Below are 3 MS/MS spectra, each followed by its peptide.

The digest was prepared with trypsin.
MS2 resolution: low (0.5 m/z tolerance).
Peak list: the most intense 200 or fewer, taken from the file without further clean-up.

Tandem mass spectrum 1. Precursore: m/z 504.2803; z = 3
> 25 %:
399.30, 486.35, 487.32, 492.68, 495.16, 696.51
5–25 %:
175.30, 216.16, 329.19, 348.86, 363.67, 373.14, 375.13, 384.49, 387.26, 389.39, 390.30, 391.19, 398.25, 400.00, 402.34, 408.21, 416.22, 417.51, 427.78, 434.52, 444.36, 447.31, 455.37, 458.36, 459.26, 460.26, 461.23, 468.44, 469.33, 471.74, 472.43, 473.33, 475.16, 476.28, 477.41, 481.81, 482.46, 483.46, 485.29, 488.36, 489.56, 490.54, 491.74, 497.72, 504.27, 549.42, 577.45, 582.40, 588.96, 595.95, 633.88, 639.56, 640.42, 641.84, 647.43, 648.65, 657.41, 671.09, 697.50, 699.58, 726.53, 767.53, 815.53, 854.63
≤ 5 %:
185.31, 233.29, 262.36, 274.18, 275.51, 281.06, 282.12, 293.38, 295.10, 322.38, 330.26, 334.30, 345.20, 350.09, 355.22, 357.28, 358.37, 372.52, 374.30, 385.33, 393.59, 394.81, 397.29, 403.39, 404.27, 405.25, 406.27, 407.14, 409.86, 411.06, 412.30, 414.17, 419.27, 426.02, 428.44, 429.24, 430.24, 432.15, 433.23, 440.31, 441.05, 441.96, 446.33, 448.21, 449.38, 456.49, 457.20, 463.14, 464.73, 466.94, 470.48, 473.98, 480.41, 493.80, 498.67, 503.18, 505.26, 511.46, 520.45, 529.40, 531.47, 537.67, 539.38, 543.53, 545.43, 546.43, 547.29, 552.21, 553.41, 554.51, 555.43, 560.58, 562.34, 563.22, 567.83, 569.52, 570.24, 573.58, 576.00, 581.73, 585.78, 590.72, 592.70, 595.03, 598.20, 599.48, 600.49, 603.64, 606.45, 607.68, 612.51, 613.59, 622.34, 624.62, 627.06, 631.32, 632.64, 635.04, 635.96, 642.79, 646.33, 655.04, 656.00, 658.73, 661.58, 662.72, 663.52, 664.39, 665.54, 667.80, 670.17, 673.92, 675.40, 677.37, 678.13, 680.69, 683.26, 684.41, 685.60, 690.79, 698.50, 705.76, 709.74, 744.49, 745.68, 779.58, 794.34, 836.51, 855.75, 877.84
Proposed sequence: TNTVLQSAFFALAK (0.99)
Molecular formula: C70H111N17O20; Theoretical neutral mass: 1509.8191 Da; Share of listed intensity explained: 21%; Order not fixed by the main ion series: T1-V4, F10-L12, A13-K14
Assignments:
696.51	y6
399.30	b8-H2O(2+) or b4-NH3
549.42	y5
481.81	b9(2+)
697.50	y6 13C
854.63	y8
647.43	b12(2+)
491.74	y9(2+)
348.86	y6(2+)
427.78	y8(2+)
398.25	b4-H2O
373.14	b7(2+)
408.21	b8(2+)
657.41	b6
416.22	b4
815.53	b8
744.49	b7
529.40	b5
855.75	y8 13C
745.68	b7 13C

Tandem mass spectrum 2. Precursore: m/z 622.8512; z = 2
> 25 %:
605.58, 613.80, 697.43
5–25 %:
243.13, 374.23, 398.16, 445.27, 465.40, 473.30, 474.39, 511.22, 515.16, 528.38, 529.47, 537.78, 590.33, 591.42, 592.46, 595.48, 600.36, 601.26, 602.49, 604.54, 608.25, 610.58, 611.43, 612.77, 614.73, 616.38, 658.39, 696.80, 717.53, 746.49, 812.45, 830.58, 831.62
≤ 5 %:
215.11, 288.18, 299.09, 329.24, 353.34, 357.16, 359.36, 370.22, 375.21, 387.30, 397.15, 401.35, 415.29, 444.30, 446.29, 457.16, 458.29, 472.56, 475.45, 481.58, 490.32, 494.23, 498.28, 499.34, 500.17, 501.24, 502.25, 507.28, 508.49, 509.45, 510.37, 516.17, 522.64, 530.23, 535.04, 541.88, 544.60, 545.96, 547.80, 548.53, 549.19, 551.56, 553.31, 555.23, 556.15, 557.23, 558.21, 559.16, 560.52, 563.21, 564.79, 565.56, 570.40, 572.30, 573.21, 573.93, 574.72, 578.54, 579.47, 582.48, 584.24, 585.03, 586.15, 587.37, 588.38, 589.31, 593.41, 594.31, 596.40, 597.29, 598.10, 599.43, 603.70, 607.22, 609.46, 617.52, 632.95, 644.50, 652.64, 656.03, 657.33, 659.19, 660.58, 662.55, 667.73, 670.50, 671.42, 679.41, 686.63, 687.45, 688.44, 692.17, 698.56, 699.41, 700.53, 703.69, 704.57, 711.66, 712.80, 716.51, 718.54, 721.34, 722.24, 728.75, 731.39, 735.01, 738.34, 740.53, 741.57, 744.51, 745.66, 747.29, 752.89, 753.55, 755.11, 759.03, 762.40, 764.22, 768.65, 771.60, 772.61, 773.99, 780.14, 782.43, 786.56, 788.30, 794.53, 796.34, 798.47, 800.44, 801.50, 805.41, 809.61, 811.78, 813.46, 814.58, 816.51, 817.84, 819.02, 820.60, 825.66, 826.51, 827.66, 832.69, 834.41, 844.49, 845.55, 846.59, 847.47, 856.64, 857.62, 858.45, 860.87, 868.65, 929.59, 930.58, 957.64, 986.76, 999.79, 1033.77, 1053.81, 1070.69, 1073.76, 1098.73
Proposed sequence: GNSGVITSQILR (0.99)
Molecular formula: C52H93N17O18; Theoretical neutral mass: 1243.6884 Da; Share of listed intensity explained: 22%; Order not fixed by the main ion series: G1-N2, S3-G4, S8-Q9
Assignments:
613.80	precursor-H2O(2+)
830.58	y7
717.53	y6
812.45	y7-H2O
537.78	y10(2+)
611.43	b7-H2O
465.40	y8(2+)
616.38	y5
831.62	y7 13C
398.16	b5-NH3
718.54	y6 13C
1070.69	b11
415.29	b5
401.35	y3
844.49	b9
957.64	b10
299.09	b4-NH3
617.52	y5 13C

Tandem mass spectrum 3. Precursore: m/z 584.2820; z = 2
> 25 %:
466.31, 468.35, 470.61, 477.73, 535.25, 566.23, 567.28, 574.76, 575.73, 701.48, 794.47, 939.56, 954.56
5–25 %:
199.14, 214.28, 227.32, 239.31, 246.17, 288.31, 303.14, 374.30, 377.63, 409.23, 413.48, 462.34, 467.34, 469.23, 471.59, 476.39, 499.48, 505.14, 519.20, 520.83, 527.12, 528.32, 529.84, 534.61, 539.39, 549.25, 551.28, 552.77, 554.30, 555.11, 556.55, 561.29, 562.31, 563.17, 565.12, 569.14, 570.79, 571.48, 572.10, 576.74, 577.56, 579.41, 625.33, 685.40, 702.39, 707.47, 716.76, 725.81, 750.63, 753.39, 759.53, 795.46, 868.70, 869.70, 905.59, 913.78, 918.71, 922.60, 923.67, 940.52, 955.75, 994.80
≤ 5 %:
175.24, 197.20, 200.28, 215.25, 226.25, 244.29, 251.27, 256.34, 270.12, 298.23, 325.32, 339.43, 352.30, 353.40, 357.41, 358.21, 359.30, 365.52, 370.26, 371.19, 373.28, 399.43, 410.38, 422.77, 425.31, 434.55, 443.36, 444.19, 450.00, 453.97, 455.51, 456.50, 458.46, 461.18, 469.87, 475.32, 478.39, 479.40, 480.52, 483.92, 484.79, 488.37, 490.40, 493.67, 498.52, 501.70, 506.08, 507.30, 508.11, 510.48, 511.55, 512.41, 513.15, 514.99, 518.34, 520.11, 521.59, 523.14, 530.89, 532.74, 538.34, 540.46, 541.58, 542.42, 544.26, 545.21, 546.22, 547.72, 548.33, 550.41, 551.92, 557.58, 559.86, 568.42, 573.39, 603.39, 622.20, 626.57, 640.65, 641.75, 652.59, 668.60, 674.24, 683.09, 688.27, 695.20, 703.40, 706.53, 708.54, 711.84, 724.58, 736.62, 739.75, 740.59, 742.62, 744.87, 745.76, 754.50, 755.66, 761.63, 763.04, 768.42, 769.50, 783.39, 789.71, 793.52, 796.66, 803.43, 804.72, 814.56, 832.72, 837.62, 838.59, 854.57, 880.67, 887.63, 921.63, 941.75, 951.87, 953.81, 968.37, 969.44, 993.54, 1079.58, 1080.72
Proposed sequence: VNC(+57.02)SQLGYAR (0.99)
Molecular formula: C48H78N16O16S; Theoretical neutral mass: 1166.5502 Da; Share of listed intensity explained: 29%; Order not fixed by the main ion series: V1-N2
Assignments:
575.73	precursor-H2O(2+)
466.31	y4
954.56	y8
477.73	y8(2+)
794.47	y7
374.30	b3
685.40	b6-NH3
955.75	y8 13C
579.41	y5
922.60	b8
707.47	y6
795.46	y7 13C
246.17	y2
214.28	b2
409.23	y3
923.67	b8 13C
467.34	y4 13C
993.54	b9
175.24	y1
708.54	y6 13C
197.20	b2-NH3
410.38	y3 13C
444.19	b4-NH3